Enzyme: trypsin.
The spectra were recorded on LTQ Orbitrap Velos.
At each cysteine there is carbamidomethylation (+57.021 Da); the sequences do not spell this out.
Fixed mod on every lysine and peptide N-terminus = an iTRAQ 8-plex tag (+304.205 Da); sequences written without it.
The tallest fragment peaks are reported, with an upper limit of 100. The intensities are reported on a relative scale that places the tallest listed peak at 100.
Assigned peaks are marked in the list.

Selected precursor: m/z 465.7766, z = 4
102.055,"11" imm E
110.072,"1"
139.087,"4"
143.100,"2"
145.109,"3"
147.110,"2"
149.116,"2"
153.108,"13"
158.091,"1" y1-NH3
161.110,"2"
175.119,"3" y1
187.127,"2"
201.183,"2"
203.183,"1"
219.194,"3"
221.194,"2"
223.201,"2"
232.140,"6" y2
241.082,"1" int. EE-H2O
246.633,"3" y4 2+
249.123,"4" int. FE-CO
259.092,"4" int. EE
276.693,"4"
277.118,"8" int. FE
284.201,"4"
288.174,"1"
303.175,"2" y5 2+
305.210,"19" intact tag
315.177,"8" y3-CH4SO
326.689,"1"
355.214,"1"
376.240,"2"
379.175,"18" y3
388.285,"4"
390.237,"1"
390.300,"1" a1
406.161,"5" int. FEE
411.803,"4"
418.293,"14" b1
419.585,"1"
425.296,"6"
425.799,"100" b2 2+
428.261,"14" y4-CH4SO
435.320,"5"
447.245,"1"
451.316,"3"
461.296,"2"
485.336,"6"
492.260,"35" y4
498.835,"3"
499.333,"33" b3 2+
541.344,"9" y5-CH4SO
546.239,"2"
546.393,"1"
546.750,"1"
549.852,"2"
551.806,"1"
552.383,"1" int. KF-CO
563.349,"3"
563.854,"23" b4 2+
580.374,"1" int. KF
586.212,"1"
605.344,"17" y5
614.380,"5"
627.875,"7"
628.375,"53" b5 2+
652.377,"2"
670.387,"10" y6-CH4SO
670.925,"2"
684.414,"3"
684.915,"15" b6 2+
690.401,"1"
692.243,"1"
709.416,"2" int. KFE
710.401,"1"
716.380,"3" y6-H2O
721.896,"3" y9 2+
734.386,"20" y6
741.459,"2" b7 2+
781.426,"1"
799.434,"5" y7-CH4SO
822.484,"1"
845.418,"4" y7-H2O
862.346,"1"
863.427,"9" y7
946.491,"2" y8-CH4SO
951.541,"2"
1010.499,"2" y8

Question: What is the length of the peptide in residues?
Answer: 10 amino acid residues.

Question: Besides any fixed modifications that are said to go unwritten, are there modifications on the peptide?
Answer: The answer is yes: oxidation on M8.

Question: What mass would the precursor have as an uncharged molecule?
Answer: 1859.077 Da, calculated as (m/z − 1.00728) × 4.

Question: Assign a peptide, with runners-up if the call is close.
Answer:
* LKFEELLM(+15.99)GR: near certain

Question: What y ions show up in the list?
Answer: y1, y2, y3, y4, y5, y6, y7, y8 and y9.